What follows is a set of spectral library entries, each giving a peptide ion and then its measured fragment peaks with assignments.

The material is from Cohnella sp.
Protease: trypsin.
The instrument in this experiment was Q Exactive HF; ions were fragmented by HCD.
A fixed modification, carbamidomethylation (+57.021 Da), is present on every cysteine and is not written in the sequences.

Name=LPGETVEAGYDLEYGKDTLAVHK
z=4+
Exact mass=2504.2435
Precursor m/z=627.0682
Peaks
(102.056 : 40) = E immonium,(110.072 : 28) = H immonium,(120.081 : 21),(129.102 : 34) = y1-H2O,
(130.086 : 18) = y1-NH3,(134.994 : 23),(136.076 : 100) = Y immonium,(143.118 : 10),
(147.113 : 26) = y1,(173.129 : 10) = int TV-CO,(175.119 : 12),(178.053 : 11),
(185.166 : 39),(186.124 : 10) = int GK,(193.097 : 23),(201.123 : 18) = int TV,
(213.159 : 12),(215.139 : 12) = int TL,(216.598 : 15),(229.119 : 14) = int VE,
(244.165 : 12),(258.143 : 11),(279.098 : 12) = int YD,(284.124 : 16) = int PGE,
(284.170 : 28) = y2,(303.506 : 34),(336.121 : 12) = int GYD,(358.164 : 10),
(367.163 : 10),(385.171 : 11) = int PGET,(454.280 : 10) = y4,(489.247 : 13),
(498.257 : 22) = b5,(566.307 : 31) = y10 2+,(569.333 : 9) = a6,(597.322 : 33) = b6,
(613.282 : 9) = int PGETVE,(618.282 : 11),(618.813 : 10),(621.828 : 13) = y11-H2O 2+,
(630.829 : 29) = y11 2+,(687.376 : 29) = y12 2+,(726.372 : 44) = b7,(735.883 : 13) = y13-H2O 2+,
(744.892 : 55) = y13 2+,(752.387 : 10),(783.416 : 10),(797.396 : 9) = b8,
(801.864 : 11),(826.433 : 28) = y14 2+,(826.920 : 23),(834.373 : 19),
(846.434 : 13),(854.424 : 20) = b9,(854.932 : 39) = y15 2+,(855.433 : 56) = y15 2+ M+1,
(882.424 : 11),(890.447 : 28) = y16 2+,(954.961 : 14) = y17 2+,(955.476 : 9),
(968.544 : 14) = y9,(1065.417 : 11),(1131.618 : 10) = y10,(1132.532 : 11) = b11
//
Confidence: very high

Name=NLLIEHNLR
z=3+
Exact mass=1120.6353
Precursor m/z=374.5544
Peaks
(104.054 : 1),(110.071 : 4) = H immonium,(120.081 : 8),(128.107 : 3),
(129.103 : 44),(130.087 : 22),(136.076 : 6),(141.103 : 2),
(143.118 : 2),(147.113 : 100),(155.118 : 2),(157.134 : 3),
(158.093 : 1) = y1-NH3,(171.113 : 2),(175.119 : 8) = y1,(183.113 : 4),
(199.181 : 8),(200.140 : 15) = a2,(201.123 : 1),(215.139 : 2),
(216.601 : 1),(219.150 : 4),(227.176 : 3),(228.135 : 11) = b2,
(233.165 : 2),(236.916 : 2),(237.160 : 2),(242.187 : 3),
(243.134 : 1),(249.160 : 2),(260.197 : 21),(266.908 : 5),
(270.156 : 5) = y4 2+,(279.172 : 1),(288.204 : 1) = y2,(294.181 : 2),
(295.885 : 5),(296.944 : 2),(303.512 : 4),(317.219 : 5),
(325.673 : 5) = y5-H2O 2+,(334.678 : 4) = y5 2+,(335.192 : 2),(339.204 : 2),
(339.866 : 2),(356.231 : 4),(357.528 : 2),(363.201 : 6),
(365.712 : 1),(391.220 : 9) = y6 2+,(402.248 : 5) = y3,(404.230 : 2),
(423.245 : 2),(447.761 : 4) = y7 2+,(473.308 : 2),(498.340 : 1),
(539.307 : 8) = y4,(558.357 : 1),(563.295 : 2),(569.310 : 3),
(570.313 : 8),(668.351 : 10) = y5,(781.437 : 2) = y6,(791.424 : 1)
//
Confidence: very high

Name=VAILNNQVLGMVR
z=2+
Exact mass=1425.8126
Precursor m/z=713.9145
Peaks
(101.072 : 4) = Q immonium,(102.056 : 6),(104.054 : 5) = M immonium,(110.072 : 6),
(120.081 : 65),(129.103 : 13),(130.087 : 6),(136.076 : 12),
(143.118 : 7) = a2,(147.113 : 9),(157.133 : 6),(159.092 : 12),
(171.113 : 30) = b2,(175.120 : 17) = y1,(178.054 : 4),(185.129 : 7),
(186.125 : 4),(199.180 : 9),(204.134 : 9),(215.141 : 4),
(227.177 : 5),(228.136 : 5),(233.166 : 100),(239.176 : 10),
(243.135 : 8),(261.160 : 63),(274.188 : 6) = y2,(284.197 : 39) = b3,
(288.136 : 5) = int GMV,(298.120 : 5),(303.497 : 6),(305.183 : 12),
(316.129 : 8),(318.129 : 4),(390.203 : 30),(429.156 : 8),
(434.226 : 6),(447.170 : 6),(452.151 : 4),(462.251 : 27) = y4,
(521.256 : 19),(548.292 : 6),(575.335 : 27) = y5,(576.265 : 6),
(622.305 : 46),(674.405 : 19) = y6,(703.374 : 7),(705.371 : 6),
(707.328 : 5),(721.374 : 49),(802.461 : 15) = y7,(849.948 : 7),
(852.413 : 55),(916.505 : 23) = y8,(974.530 : 6),(1013.526 : 6) = y9-NH3,
(1030.547 : 50) = y9,(1038.495 : 59),(1126.612 : 6) = y10-NH3,(1143.635 : 32) = y10,
(1149.529 : 9),(1154.595 : 5),(1167.537 : 55),(1280.622 : 4)
//
Confidence: very high

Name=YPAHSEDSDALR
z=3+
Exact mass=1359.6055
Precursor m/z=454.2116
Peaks
(102.056 : 25) = E immonium,(103.022 : 9),(110.072 : 33) = H immonium,(113.072 : 7),
(115.022 : 13),(118.069 : 9),(120.082 : 12),(124.040 : 7),
(125.071 : 12),(126.055 : 8),(128.071 : 15),(129.103 : 99),
(130.086 : 19),(136.076 : 85) = Y immonium,(144.067 : 9),(147.045 : 12),
(147.114 : 25),(155.082 : 9),(160.043 : 21),(171.113 : 8),
(175.120 : 36) = y1,(176.020 : 12),(178.054 : 51),(183.076 : 7),
(184.109 : 16),(189.124 : 7),(194.031 : 8),(198.124 : 13),
(209.092 : 44),(210.026 : 30),(212.041 : 19),(217.229 : 13),
(225.135 : 9),(226.119 : 38),(243.146 : 13),(254.150 : 8),
(262.153 : 9),(274.188 : 7),(288.205 : 10) = y2,(303.494 : 7),
(303.534 : 10),(332.688 : 12),(359.242 : 12) = y3,(389.220 : 8),
(411.226 : 9),(417.213 : 8),(436.121 : 13),(436.234 : 7),
(444.723 : 8),(445.243 : 20),(445.735 : 8),(474.270 : 8) = y4,
(506.234 : 15) = y9-H2O 2+,(515.240 : 10) = y9 2+,(515.333 : 7),(515.735 : 7),
(539.249 : 13),(550.750 : 7) = y10 2+,(561.294 : 14) = y5,(567.313 : 9),
(590.273 : 7) = y11-H2O 2+,(599.280 : 18) = y11 2+,(664.368 : 100),(892.402 : 10) = y8
//
Confidence: very high

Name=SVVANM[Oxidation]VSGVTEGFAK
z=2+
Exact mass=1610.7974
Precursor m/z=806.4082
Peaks
(110.072 : 9),(120.082 : 9) = F immonium,(129.103 : 15) = y1-H2O,(130.087 : 7) = y1-NH3,
(136.076 : 8),(147.113 : 16) = y1,(159.113 : 27) = a2,(171.113 : 7) = int VA,
(175.120 : 9),(185.166 : 11),(187.108 : 61) = b2,(187.144 : 19),
(199.145 : 7) = int VV,(213.160 : 6),(214.088 : 8),(215.140 : 13),
(216.823 : 11),(218.151 : 14) = y2,(241.156 : 8),(260.108 : 7),
(262.088 : 11) = int NM[Oxidation],(285.158 : 9) = int VAN,(286.176 : 45) = b3,(295.114 : 6),
(302.152 : 8),(303.527 : 14),(333.124 : 15) = int ANM[Oxidation],(357.216 : 11) = b4,
(373.223 : 6),(401.220 : 15),(422.242 : 18) = y4,(432.194 : 18) = int VANM[Oxidation],
(547.325 : 99),(551.286 : 9) = y5,(561.251 : 14),(600.283 : 7) = b6-H2O,
(601.261 : 15) = b6-NH3,(618.296 : 11) = b6,(628.310 : 9) = y12 2+,(632.321 : 6),
(652.331 : 29) = y6,(660.310 : 16),(700.339 : 7) = b7-NH3,(707.353 : 11),
(713.357 : 7) = y14 2+,(734.378 : 8) = y7-NH3,(774.417 : 6),(774.914 : 7),
(788.419 : 11),(797.396 : 8) = prec-H2O 2+,(797.897 : 13) = prec-NH3 2+,(808.419 : 32) = y8,
(895.452 : 100) = y9,(994.525 : 37) = y10,(1048.525 : 8),(1073.554 : 6),
(1101.070 : 12),(1119.558 : 10),(1141.565 : 14) = y11,(1142.585 : 6),
(1191.601 : 9) = y12-CH4SO,(1255.603 : 23) = y12,(1262.636 : 9) = y13-CH4SO,(1326.635 : 20) = y13
//
Confidence: very high